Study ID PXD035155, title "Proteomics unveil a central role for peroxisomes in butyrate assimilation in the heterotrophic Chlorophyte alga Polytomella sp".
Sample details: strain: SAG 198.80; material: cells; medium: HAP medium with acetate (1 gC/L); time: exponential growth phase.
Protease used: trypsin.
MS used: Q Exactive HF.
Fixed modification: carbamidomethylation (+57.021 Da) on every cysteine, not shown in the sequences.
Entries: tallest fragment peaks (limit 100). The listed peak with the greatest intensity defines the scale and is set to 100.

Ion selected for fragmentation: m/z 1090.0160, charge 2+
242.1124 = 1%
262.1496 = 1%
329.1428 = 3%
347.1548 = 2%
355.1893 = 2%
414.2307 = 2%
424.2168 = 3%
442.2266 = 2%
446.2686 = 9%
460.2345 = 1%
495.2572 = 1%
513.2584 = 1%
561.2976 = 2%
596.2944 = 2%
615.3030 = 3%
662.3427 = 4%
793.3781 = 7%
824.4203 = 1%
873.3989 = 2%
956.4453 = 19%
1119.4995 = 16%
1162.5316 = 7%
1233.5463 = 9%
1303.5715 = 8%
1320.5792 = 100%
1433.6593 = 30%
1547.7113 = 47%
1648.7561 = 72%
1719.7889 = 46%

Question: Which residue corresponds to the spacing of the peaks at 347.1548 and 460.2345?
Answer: gap=113.0797; residue=leucine or isoleucine (L/I); residue mass=113.0841

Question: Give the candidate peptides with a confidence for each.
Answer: STASLATNISNYYMTDAISR [0.99]

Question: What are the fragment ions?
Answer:
* 242.1124 = b3-H2O
* 262.1496 = y2
* 329.1428 = b4-H2O
* 347.1548 = b4
* 442.2266 = b5-H2O
* 446.2686 = y4
* 460.2345 = b5
* 513.2584 = b6-H2O
* 561.2976 = y5
* 662.3427 = y6
* 793.3781 = y7
* 956.4453 = y8
* 1119.4995 = y9
* 1233.5463 = y10
* 1303.5715 = y11-NH3
* 1320.5792 = y11
* 1433.6593 = y12
* 1547.7113 = y13
* 1648.7561 = y14
* 1719.7889 = y15

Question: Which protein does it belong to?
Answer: 4Fe-4S Mo/W bis-MGD-type domain-containing protein (PPAR00522_LOCUS2517, A0A7S0YAQ0, Polytomella parva), residues 412 to 431.

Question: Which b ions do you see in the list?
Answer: b4 and b5.